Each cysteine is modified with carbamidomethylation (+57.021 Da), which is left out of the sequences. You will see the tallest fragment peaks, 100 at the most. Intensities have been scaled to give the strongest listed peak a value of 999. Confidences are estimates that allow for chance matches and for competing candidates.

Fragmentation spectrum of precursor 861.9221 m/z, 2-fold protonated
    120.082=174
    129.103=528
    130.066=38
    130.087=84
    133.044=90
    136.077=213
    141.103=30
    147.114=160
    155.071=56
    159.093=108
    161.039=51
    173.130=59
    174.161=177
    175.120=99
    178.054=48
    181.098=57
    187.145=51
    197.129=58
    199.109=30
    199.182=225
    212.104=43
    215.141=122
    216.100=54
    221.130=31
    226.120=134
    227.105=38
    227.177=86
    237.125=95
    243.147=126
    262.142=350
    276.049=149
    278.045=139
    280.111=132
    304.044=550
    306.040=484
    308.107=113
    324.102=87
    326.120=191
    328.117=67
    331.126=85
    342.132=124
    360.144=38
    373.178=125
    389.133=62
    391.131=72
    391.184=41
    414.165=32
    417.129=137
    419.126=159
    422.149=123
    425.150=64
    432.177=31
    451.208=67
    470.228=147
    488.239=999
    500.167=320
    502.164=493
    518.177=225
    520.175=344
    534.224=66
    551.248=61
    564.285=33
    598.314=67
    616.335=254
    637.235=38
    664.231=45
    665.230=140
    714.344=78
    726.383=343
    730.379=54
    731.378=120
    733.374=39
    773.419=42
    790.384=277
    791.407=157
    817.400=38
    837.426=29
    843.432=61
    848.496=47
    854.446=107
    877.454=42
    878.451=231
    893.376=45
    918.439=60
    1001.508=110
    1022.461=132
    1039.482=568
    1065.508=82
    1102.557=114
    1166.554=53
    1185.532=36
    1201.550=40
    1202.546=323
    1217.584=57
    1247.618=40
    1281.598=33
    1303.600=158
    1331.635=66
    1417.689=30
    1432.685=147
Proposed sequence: LITNDTFQPEIM(ox)ER (probable, 90%)
Modified residues: oxidation on M12
Formula: C74H119N19O26S
Theoretical neutral mass: 1721.8294 Da
From protein: Erbin (ERBIN, Q96RT1)
Position in protein: 770-783
Precursor neutral mass: 1721.830 Da
Stretches of unproven order: T3-N4, P9-E10, I11-E13
Fragment matches: 120.082 [immonium F], 175.120 [y1], 199.182 [a2], 227.177 [b2], 451.208 [y7-NH3++], 564.285 [y4], 726.383 [y6-CH4SO], 790.384 [y6], 854.446 [y7-CH4SO], 918.439 [y7], 1001.508 [y8-CH4SO], 1065.508 [y8], 1102.557 [y9-CH4SO], 1166.554 [y9], 1217.584 [y10-CH4SO], 1281.598 [y10], 1331.635 [y11-CH4SO], 1432.685 [y12-CH4SO]

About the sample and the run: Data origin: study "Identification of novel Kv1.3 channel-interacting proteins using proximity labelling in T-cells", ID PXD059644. Source organism: Homo sapiens. The sample: strain: Jurkat clone E6-1; material: cells; medium: RPMI-1640 with 10% FBS. Protein cleavage by trypsin. Recorded on Q Exactive. Fragments with a clear isotope pattern were recalculated as singly charged ions.